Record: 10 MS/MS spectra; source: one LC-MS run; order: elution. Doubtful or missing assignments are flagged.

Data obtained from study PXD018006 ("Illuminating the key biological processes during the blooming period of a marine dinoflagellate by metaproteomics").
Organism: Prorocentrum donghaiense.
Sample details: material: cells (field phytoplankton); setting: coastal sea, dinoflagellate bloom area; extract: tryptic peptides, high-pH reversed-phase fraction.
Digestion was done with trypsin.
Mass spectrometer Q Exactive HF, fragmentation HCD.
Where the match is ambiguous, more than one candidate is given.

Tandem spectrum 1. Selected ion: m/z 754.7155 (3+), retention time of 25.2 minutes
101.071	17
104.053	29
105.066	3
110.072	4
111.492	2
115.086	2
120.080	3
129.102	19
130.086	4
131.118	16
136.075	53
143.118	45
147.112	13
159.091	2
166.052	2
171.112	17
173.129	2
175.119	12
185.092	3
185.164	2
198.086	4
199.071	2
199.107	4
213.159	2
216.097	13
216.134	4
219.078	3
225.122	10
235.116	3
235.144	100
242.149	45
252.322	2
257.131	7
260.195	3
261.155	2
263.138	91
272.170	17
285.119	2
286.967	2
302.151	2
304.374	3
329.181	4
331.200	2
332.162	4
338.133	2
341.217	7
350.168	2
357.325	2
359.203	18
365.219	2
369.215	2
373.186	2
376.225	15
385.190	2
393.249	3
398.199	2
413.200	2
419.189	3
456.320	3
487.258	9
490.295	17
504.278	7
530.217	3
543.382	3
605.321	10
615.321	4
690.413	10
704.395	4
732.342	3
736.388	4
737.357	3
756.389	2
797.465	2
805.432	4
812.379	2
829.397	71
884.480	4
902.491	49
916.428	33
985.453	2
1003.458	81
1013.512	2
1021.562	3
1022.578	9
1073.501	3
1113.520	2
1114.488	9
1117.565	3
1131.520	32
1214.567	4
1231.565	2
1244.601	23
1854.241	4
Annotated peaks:
m/z 902.491: y9
m/z 143.118: a2
m/z 104.053: immonium M
m/z 129.102: y1-H2O
m/z 490.295: y5
m/z 101.071: immonium Q
m/z 171.112: b2
m/z 147.112: y1
m/z 216.097: internal GAS
m/z 605.321: y6
m/z 110.072: immonium H
m/z 198.086: internal GAS-H2O
m/z 704.395: y7
m/z 130.086: y1-NH3
m/z 805.432: y8
m/z 884.480: y9-H2O
m/z 736.388: b7-H2O
m/z 1117.565: y11
m/z 1073.501: b10
m/z 1231.565: b12
m/z 302.151: b3
m/z 413.200: internal PTVD
m/z 385.190: b4-H2O
m/z 985.453: b20-NH3(2+)
m/z 1013.512: y10-NH3
Rank 1: GLMTTIHAM[+15.9949]TASQPTVDGASKK with an M+1 precursor
How sure: fairly high
Alternative assignments: n/a
Modifications: oxidation on M9

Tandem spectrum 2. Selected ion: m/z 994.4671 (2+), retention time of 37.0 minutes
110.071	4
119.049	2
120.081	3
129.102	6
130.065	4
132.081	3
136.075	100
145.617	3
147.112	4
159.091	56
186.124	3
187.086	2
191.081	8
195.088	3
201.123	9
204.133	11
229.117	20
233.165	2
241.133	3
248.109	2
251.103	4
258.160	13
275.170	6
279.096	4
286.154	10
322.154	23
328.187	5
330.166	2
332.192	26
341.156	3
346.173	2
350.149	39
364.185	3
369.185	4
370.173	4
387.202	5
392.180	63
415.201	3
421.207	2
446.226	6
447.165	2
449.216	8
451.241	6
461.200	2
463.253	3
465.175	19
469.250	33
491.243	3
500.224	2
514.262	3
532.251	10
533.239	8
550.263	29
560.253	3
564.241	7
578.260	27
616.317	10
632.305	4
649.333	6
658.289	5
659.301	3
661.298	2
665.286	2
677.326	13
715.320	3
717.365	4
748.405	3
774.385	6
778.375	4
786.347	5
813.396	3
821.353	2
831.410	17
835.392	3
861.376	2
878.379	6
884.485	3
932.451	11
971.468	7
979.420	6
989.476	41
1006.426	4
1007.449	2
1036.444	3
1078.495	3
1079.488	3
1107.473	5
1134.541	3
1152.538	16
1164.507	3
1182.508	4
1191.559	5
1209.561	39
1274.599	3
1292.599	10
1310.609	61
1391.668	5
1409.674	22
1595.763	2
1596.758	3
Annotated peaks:
m/z 136.075: immonium Y
m/z 392.180: b3
m/z 1310.609: y14
m/z 159.091: immonium W
m/z 989.476: y11
m/z 1209.561: y13
m/z 350.149: internal YW
m/z 469.250: y5
m/z 550.263: a4
m/z 578.260: b4
m/z 332.192: y4
m/z 322.154: internal YW-CO
m/z 1409.674: y15
m/z 229.117: b2
m/z 465.175: internal DYW
m/z 831.410: y9
m/z 1152.538: y12
m/z 677.326: b5
m/z 258.160: internal WV-CO
m/z 204.133: y2
m/z 932.451: y10
m/z 286.154: internal WV
m/z 1292.599: y14-H2O
m/z 616.317: y6
m/z 201.123: a2
m/z 449.216: internal YWV
m/z 564.241: internal DYWV
m/z 971.468: y11-H2O
m/z 275.170: y3
m/z 129.102: y1-H2O
m/z 774.385: y8
m/z 649.333: a5
m/z 1191.559: y13-H2O
m/z 387.202: internal WVT
m/z 1391.668: y15-H2O
m/z 251.103: internal DY-CO
m/z 147.112: y1
m/z 110.071: immonium H
m/z 279.096: internal DY
m/z 778.375: b6
m/z 717.365: y7
m/z 120.081: immonium F
m/z 813.396: y9-H2O
m/z 195.088: internal HG
m/z 364.185: a3
m/z 186.124: y2-H2O
m/z 1596.758: y16+i
m/z 560.253: b4-H2O
m/z 835.392: b7
m/z 421.207: internal VTGY
m/z 1595.763: y16
Rank 1: LDYWVTGYGTGGTFHGAGK with an M+1 precursor
How sure: high
Alternative assignments: n/a
Modifications: none | Protein: Tryptophan synthase beta chain-like PALP domain-containing protein (PCOR1329_LOCUS23661, A0ABN9RTS0)

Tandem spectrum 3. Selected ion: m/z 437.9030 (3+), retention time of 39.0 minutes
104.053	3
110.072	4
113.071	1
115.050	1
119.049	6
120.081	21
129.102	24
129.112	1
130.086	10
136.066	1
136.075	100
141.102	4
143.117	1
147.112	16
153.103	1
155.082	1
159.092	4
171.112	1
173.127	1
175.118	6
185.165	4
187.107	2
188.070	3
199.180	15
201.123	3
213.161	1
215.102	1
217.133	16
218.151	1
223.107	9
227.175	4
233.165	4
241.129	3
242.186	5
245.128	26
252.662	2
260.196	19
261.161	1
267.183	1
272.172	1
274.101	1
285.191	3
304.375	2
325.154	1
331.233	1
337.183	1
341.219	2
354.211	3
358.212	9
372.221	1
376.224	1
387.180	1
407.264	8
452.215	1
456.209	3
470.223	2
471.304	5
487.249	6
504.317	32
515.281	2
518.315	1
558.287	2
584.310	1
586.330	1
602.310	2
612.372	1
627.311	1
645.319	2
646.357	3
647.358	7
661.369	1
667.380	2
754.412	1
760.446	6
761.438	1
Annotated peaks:
m/z 136.075: immonium Y
m/z 504.317: y4
m/z 245.128: internal PF
m/z 129.102: y1-H2O
m/z 120.081: immonium F
m/z 260.196: y2
m/z 217.133: internal PF-CO
m/z 147.112: y1
m/z 130.086: y1-NH3
m/z 358.212: internal PFL
m/z 407.264: y3
m/z 487.249: b4
m/z 242.186: y2-H2O
m/z 233.165: internal FL-CO
m/z 201.123: internal LS
m/z 354.211: b3-H2O
m/z 285.191: b2
m/z 252.662: y4(2+)
m/z 667.380: y5
m/z 645.319: b6
m/z 558.287: b5
m/z 470.223: b4-NH3
m/z 274.101: internal SDA
m/z 173.127: internal LS-CO
m/z 754.412: y6
m/z 372.221: b3
m/z 267.183: b2-H2O
m/z 627.311: b6-H2O
m/z 261.161: internal FL
Rank 1: [+43.0058]-KLSDASYPFLK
How sure: medium
Alternative assignments: K[+43.0058]LSDASYPFLK (very low)
Protein: Peridinin-chlorophyll a-binding protein (PCP, A0A2U8YM09)

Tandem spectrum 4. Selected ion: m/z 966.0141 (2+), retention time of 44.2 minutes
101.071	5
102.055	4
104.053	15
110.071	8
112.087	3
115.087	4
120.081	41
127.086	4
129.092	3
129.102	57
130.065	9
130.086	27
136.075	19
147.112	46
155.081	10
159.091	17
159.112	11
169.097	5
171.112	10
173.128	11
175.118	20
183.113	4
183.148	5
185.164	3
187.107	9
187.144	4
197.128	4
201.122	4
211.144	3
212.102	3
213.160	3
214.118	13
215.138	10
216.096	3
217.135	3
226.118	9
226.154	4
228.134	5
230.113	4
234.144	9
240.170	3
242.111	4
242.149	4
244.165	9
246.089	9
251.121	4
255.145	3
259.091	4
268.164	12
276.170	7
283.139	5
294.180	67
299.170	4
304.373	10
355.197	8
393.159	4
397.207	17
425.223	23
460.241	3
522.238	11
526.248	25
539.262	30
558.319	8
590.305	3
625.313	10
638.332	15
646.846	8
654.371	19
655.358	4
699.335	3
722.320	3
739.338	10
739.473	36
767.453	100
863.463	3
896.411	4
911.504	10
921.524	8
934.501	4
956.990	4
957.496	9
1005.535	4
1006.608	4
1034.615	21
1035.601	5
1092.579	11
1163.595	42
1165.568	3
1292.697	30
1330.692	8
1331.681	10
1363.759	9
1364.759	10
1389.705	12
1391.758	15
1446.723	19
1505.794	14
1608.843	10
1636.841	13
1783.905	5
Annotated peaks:
m/z 767.453: b7
m/z 294.180: y2
m/z 129.102: y1-H2O
m/z 147.112: y1
m/z 1163.595: y10
m/z 120.081: immonium F
m/z 539.262: y4
m/z 1292.697: b12
m/z 130.086: y1-NH3
m/z 526.248: internal PGIEE
m/z 425.223: y3
m/z 1034.615: b10
m/z 654.371: b6
m/z 397.207: internal PGIE
m/z 104.053: immonium M
m/z 1391.758: b13
m/z 638.332: y5
m/z 1505.794: b14
m/z 214.118: internal VN
m/z 1636.841: b15
m/z 268.164: internal IPG
m/z 522.238: y4-NH3
m/z 155.081: internal PG
m/z 171.112: internal LG
m/z 1608.843: a15
m/z 625.313: internal PGIEEV
m/z 1364.759: a13+i
m/z 246.089: internal NM
m/z 1363.759: a13
m/z 957.496: p-NH3(2+)+i
m/z 921.524: b9
m/z 646.846: b12(2+)
m/z 276.170: y2-H2O
m/z 1783.905: b16
m/z 183.148: internal IP-CO
m/z 228.134: internal NI
m/z 956.990: p-NH3(2+)
m/z 393.159: internal NMF
m/z 1006.608: a10
m/z 259.091: internal EE
m/z 127.086: internal PG-CO
m/z 896.411: y7
m/z 102.055: immonium E
m/z 211.144: internal IP
m/z 112.087: immonium R-NH3
Rank 1: RLGVNNIPGIEEVNMFK with an M+1 precursor
How sure: high
Alternative assignments: n/a
Modifications: none | Protein: Nascent polypeptide-associated complex subunit beta (PCOR1329_LOCUS74879, A0ABN9XA52)

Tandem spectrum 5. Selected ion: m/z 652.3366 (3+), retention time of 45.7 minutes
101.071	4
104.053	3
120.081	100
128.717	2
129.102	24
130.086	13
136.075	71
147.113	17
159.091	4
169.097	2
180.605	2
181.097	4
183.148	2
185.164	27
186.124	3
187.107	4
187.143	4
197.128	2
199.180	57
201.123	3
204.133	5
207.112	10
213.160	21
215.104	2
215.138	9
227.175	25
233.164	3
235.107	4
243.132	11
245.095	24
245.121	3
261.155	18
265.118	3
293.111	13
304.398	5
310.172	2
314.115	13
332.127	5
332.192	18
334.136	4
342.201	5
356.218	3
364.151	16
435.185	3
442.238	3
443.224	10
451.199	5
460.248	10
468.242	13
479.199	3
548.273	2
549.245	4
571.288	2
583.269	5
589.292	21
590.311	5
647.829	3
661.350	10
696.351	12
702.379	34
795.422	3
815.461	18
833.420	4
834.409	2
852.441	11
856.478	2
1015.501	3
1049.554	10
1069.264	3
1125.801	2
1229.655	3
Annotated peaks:
m/z 120.081: immonium F
m/z 136.075: immonium Y
m/z 199.180: a2
m/z 702.379: y7
m/z 227.175: b2
m/z 245.095: internal PM[+15.9949]
m/z 129.102: y1-H2O
m/z 589.292: y6
m/z 261.155: y3
m/z 815.461: y8
m/z 332.192: y4
m/z 147.113: y1
m/z 364.151: internal YEA
m/z 293.111: internal YE
m/z 130.086: y1-NH3
m/z 314.115: internal PM[+15.9949]S-H2O
m/z 243.132: internal LE
m/z 460.248: y5
m/z 1049.554: y10
m/z 207.112: internal SF-CO
m/z 443.224: y5-NH3
m/z 661.350: b6
m/z 215.138: internal LE-CO
m/z 332.127: internal PM[+15.9949]S
m/z 204.133: y2
m/z 590.311: b5
m/z 187.107: y2-NH3
m/z 101.071: immonium Q
m/z 235.107: internal SF
m/z 1229.655: y12-CH4SO
m/z 186.124: y2-H2O
m/z 356.218: internal LLE
m/z 435.185: internal YEAA
m/z 104.053: immonium M
m/z 265.118: internal YE-CO
m/z 571.288: y6-H2O
m/z 169.097: internal AP
Rank 1: LLYEAAPM[+15.9949]SFLLEQAGGK with an M+1 precursor
How sure: fairly high
Alternative assignments: n/a
Modifications: oxidation on M8 | Protein: D-fructose-1,6-bisphosphate 1-phosphohydrolase (PCOR1329_LOCUS15408, A0ABN9QVU0)

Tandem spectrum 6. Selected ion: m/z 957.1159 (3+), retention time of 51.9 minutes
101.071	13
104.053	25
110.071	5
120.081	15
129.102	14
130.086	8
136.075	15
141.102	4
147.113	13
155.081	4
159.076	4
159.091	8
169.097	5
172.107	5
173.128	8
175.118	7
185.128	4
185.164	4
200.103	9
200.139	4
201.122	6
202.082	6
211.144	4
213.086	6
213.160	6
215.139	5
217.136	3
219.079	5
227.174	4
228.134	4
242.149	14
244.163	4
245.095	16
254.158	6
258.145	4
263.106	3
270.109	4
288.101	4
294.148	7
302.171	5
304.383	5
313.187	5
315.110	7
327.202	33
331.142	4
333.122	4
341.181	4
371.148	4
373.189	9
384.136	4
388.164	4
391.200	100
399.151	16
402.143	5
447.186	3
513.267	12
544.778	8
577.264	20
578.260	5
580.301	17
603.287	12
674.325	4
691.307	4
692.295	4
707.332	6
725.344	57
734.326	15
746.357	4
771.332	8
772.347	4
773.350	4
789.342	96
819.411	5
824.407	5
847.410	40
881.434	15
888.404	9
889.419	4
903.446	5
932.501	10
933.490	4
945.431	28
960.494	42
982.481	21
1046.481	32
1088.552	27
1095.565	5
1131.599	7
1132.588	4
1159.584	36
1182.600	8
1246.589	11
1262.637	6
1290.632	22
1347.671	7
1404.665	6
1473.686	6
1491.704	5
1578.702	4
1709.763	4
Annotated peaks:
m/z 391.200: y3
m/z 789.342: y7
m/z 725.344: y7-CH4SO
m/z 960.494: b8
m/z 847.410: b7
m/z 1159.584: b10
m/z 327.202: y3-CH4SO
m/z 1046.481: y10
m/z 945.431: y9
m/z 1088.552: b9
m/z 104.053: immonium M
m/z 1290.632: b11
m/z 982.481: y10-CH4SO
m/z 577.264: y5
m/z 580.301: b10(2+)
m/z 245.095: internal PM[+15.9949]
m/z 399.151: internal PDGE
m/z 136.075: immonium Y
m/z 734.326: b6
m/z 881.434: y9-CH4SO
m/z 129.102: y1-H2O
m/z 242.149: internal IQ
m/z 147.113: y1
m/z 101.071: immonium Q
m/z 513.267: y5-CH4SO
m/z 603.287: b5
m/z 1246.589: y12
m/z 932.501: a8
m/z 200.103: internal QA
m/z 888.404: y8
m/z 373.189: y3-H2O
m/z 771.332: y7-H2O
m/z 1182.600: y12-CH4SO
m/z 130.086: y1-NH3
m/z 544.778: b9(2+)
m/z 173.128: internal SI-CO
m/z 1131.599: a10
m/z 1347.671: b12
m/z 294.148: y2
m/z 201.122: internal SI
m/z 1404.665: b13
m/z 202.082: internal GGS
m/z 254.158: b2
m/z 1262.637: a11
m/z 1473.686: b14-H2O
m/z 213.086: internal PD
m/z 824.407: y8-CH4SO
m/z 313.187: internal IQA
m/z 215.139: internal IT
m/z 219.079: internal SM
m/z 819.411: a7
m/z 1491.704: b14
m/z 172.107: internal QA-CO
m/z 169.097: internal PA
m/z 1095.565: y11-CH4SO
m/z 302.171: internal SIT
m/z 691.307: internal PAYDML
m/z 333.122: internal MGGS
m/z 227.174: internal LI
m/z 746.357: b14(2+)
m/z 692.295: y6
m/z 674.325: b12(2+)
m/z 141.102: internal PA-CO
m/z 1709.763: b16
m/z 159.076: internal TG
m/z 1578.702: y16
m/z 388.164: internal QAMG
m/z 331.142: internal QAM
m/z 258.145: internal TGV
m/z 270.109: internal PDG
m/z 447.186: internal PAYD
Rank 1: RPAYDMLIQAMGGSMSITGVPDGEPM[+15.9949]K with an M+1 precursor
How sure: high
Alternative assignments: n/a
Modifications: oxidation on M26 | Protein: CoA transferase (PCOR1329_LOCUS71042, A0ABN9WVT7)

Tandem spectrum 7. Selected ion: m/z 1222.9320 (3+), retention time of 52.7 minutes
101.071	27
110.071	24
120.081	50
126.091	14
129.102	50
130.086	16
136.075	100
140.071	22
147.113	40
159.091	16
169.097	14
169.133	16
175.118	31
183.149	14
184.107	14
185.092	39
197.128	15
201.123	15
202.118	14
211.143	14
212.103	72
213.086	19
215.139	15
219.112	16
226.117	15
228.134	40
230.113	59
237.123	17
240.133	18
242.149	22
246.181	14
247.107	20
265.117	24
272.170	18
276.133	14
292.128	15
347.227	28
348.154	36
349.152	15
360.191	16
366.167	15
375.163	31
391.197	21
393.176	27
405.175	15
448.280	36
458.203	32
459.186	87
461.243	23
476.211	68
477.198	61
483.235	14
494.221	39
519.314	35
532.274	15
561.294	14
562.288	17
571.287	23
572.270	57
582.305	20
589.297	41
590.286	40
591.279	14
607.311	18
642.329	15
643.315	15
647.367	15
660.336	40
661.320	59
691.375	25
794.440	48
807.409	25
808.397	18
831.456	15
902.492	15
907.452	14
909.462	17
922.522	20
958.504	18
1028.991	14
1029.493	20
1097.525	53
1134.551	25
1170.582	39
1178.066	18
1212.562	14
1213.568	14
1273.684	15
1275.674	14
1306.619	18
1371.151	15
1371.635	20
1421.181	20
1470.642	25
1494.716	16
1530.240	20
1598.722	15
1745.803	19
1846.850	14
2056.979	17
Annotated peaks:
m/z 136.075: immonium Y
m/z 212.103: b2-H2O
m/z 476.211: b4-H2O
m/z 477.198: b4-NH3
m/z 230.113: b2
m/z 661.320: b6-NH3
m/z 1097.525: y10
m/z 120.081: immonium F
m/z 129.102: y1-H2O
m/z 794.440: y7
m/z 589.297: b5-H2O
m/z 147.113: y1
m/z 660.336: b6-H2O
m/z 590.286: b5-NH3
m/z 185.092: internal SP
m/z 494.221: b4
m/z 348.154: internal TYT-H2O
m/z 448.280: y4
m/z 519.314: y5
m/z 375.163: b3-H2O
m/z 347.227: y3
m/z 393.176: b3
m/z 101.071: a1
m/z 1470.642: y13
m/z 807.409: b7-H2O
m/z 1134.551: y20(2+)
m/z 265.117: internal TY
m/z 1029.493: y18(2+)+i
m/z 247.107: internal TY-H2O
m/z 213.086: b2-NH3
m/z 1745.803: y15
m/z 1178.066: y21(2+)
m/z 607.311: b5
m/z 808.397: b7-NH3
m/z 1306.619: y24(2+)
m/z 909.462: y8
m/z 237.123: internal TY-CO
m/z 2056.979: y18
m/z 130.086: y1-NH3
m/z 219.112: internal AF
m/z 215.139: internal TI
m/z 1598.722: y14
m/z 366.167: internal TYT
m/z 197.128: internal TI-H2O
m/z 201.123: internal SL
m/z 1371.151: y25(2+)
m/z 647.367: y6
m/z 183.149: internal PI-CO
m/z 1028.991: y18(2+)
m/z 1846.850: y16
m/z 1213.568: y11+i
m/z 1212.562: y11
m/z 202.118: a2
m/z 907.452: b8-NH3
m/z 276.133: internal FQ
m/z 211.143: internal PI
m/z 246.181: y2
Rank 1: QTYTIAFVEGSLSPNPITFKEEDGMDFQATTVK with an M+2 precursor
How sure: low
Alternative assignments: QTYTIAFVEGSLSPNPLTFKEEDGMDFQATTVK with an M+2 precursor (low)

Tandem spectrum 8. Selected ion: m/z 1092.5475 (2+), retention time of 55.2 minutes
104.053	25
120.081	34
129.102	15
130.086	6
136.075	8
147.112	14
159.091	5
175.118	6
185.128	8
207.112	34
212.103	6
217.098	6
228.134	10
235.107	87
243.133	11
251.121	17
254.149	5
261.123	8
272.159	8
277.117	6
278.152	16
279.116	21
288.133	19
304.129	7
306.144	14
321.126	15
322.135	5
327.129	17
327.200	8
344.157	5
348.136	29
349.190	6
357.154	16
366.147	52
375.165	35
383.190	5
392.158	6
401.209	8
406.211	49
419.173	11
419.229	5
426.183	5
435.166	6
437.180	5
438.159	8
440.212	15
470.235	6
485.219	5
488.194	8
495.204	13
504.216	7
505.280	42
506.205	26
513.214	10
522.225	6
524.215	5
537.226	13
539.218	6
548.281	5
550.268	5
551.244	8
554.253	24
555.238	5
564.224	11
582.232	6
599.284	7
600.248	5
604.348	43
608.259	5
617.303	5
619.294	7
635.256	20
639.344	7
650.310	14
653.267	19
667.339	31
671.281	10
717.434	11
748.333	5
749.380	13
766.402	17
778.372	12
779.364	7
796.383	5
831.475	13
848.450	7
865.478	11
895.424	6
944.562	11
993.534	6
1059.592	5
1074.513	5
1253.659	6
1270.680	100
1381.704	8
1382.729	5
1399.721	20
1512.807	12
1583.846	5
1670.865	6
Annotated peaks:
m/z 1270.680: y12
m/z 235.107: b2
m/z 366.147: b3
m/z 406.211: y4
m/z 604.348: y6
m/z 505.280: y5
m/z 207.112: a2
m/z 120.081: immonium F
m/z 667.339: internal PNDLNI
m/z 348.136: b3-H2O
m/z 104.053: immonium M
m/z 554.253: internal PNDLN
m/z 279.116: internal FM
m/z 1399.721: y13
m/z 653.267: b6-H2O
m/z 288.133: internal FSA-H2O
m/z 327.129: internal PND
m/z 251.121: internal FM-CO
m/z 278.152: y2
m/z 440.212: internal PNDL
m/z 129.102: y1-H2O
m/z 147.112: y1
m/z 306.144: internal FSA
m/z 495.204: b4-H2O
m/z 831.475: y8
m/z 1512.807: y14
m/z 717.434: y7
m/z 243.133: internal LE
m/z 944.562: y9
m/z 228.134: internal LN
m/z 671.281: b6
m/z 513.214: b4
m/z 272.159: internal SAL
m/z 1381.704: y13-H2O
m/z 327.200: internal NIV
m/z 261.123: y2-NH3
m/z 185.128: internal AL
m/z 212.103: internal PN
m/z 582.232: b5-H2O
m/z 217.098: b2-H2O
m/z 1670.865: y16
m/z 130.086: y1-NH3
m/z 349.190: y3
m/z 1253.659: y12-NH3
m/z 254.149: internal SAL-H2O
m/z 1583.846: y15
m/z 426.183: internal FMF
m/z 485.219: a4
m/z 419.229: internal FSAL
m/z 600.248: b5
m/z 1059.592: y10
Rank 1: SFMFSALEPNDLNIVVGAMK with an M+1 precursor
How sure: high
Alternative assignments: n/a
Modifications: none | Protein: Cyclic nucleotide-binding domain-containing protein (PCOR1329_LOCUS41849, A0ABN9TSD6)

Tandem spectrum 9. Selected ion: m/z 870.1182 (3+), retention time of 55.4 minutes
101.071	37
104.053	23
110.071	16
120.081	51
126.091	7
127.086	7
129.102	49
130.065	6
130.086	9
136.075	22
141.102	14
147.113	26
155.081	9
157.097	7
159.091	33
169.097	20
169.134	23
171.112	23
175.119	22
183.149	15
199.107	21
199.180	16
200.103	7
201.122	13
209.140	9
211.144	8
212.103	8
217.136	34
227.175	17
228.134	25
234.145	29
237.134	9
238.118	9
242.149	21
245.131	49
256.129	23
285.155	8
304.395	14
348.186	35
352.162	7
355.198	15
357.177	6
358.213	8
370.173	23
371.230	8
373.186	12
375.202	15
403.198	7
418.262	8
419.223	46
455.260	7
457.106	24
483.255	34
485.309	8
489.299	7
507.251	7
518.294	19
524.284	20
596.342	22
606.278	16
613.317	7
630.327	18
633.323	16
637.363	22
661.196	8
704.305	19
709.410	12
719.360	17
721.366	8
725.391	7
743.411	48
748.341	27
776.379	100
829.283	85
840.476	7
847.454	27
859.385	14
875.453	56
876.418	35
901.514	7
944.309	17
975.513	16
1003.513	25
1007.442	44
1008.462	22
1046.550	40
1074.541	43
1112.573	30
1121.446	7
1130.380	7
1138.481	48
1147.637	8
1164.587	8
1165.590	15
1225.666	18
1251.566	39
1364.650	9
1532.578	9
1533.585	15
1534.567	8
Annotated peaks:
m/z 245.131: b2
m/z 129.102: y1-H2O
m/z 1138.481: y10
m/z 743.411: b7
m/z 419.223: y4
m/z 1007.442: y9
m/z 1251.566: y11
m/z 101.071: immonium Q
m/z 348.186: y3
m/z 217.136: a2
m/z 234.145: y2
m/z 748.341: y7
m/z 147.113: y1
m/z 104.053: immonium M
m/z 518.294: y5
m/z 630.327: b6
m/z 633.323: y6
m/z 355.198: internal GIP[+15.9949]A
m/z 859.385: y8-NH3
m/z 373.186: internal MLQ
m/z 130.086: y1-NH3
m/z 1364.650: y12
m/z 358.213: b3
m/z 285.155: internal VAN
m/z 1121.446: y10-NH3
m/z 725.391: b7-H2O
Rank 1: LMLQSGIP[+15.9949]ASNIILMMQDDVANSK with an M+3 precursor
How sure: fairly high
Alternative assignments: n/a
Modifications: oxidation on P8 | Protein: Legumain (PCOR1329_LOCUS28974, A0ABN9SG09)

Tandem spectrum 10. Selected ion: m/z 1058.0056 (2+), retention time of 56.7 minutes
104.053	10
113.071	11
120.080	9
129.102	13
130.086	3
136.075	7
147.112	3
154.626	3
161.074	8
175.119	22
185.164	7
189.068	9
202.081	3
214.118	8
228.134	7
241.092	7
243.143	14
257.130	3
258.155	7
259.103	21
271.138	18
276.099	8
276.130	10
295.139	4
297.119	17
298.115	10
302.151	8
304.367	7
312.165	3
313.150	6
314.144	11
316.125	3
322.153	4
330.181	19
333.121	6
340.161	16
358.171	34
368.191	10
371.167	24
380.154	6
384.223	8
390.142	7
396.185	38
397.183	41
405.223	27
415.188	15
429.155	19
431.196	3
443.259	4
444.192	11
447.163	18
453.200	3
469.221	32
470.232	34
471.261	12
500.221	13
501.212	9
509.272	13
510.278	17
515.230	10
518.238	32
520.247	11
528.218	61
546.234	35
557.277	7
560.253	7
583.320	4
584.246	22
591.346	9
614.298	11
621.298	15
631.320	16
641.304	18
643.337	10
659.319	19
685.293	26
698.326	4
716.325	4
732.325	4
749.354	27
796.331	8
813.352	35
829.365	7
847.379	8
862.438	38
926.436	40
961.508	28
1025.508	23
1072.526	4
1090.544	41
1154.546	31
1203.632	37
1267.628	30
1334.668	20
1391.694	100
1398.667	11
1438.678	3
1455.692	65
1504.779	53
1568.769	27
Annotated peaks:
m/z 1391.694: y12-CH4SO
m/z 1455.692: y12
m/z 528.218: b7-H2O
m/z 1504.779: y13-CH4SO
m/z 1090.544: y9-CH4SO
m/z 926.436: y7
m/z 862.438: y7-CH4SO
m/z 1203.632: y10-CH4SO
m/z 546.234: b7
m/z 813.352: y6
m/z 518.238: a7
m/z 469.221: y3
m/z 1154.546: y9
m/z 1267.628: y10
m/z 961.508: y8-CH4SO
m/z 749.354: y6-CH4SO
m/z 1568.769: y13
m/z 405.223: y3-CH4SO
m/z 685.293: y5
m/z 1025.508: y8
m/z 584.246: y4
m/z 175.119: y1
m/z 259.103: internal SGGG
m/z 1334.668: y11-CH4SO
m/z 429.155: b6-H2O
m/z 659.319: b8
m/z 271.138: internal GGGV
m/z 641.304: b8-H2O
m/z 447.163: b6
m/z 631.320: a8
m/z 621.298: y5-CH4SO
m/z 520.247: y4-CH4SO
m/z 1398.667: y11
m/z 104.053: immonium M
m/z 189.068: b2
m/z 120.080: immonium F
m/z 302.151: internal IGM
m/z 161.074: a2
m/z 276.099: b3
m/z 847.379: b10
m/z 214.118: internal GGV
m/z 796.331: y6-NH3
m/z 829.365: b10-H2O
m/z 390.142: b5
m/z 258.155: y2-CH4SO
m/z 333.121: b4
m/z 322.153: y2
m/z 698.326: b9-H2O
m/z 431.196: internal GMLE
m/z 202.081: internal SGG
Rank 1: GMSGGGVIGMLEVIQTDFM[+15.9949]R with an M+1 precursor
How sure: high
Alternative assignments: n/a
Modifications: oxidation on M19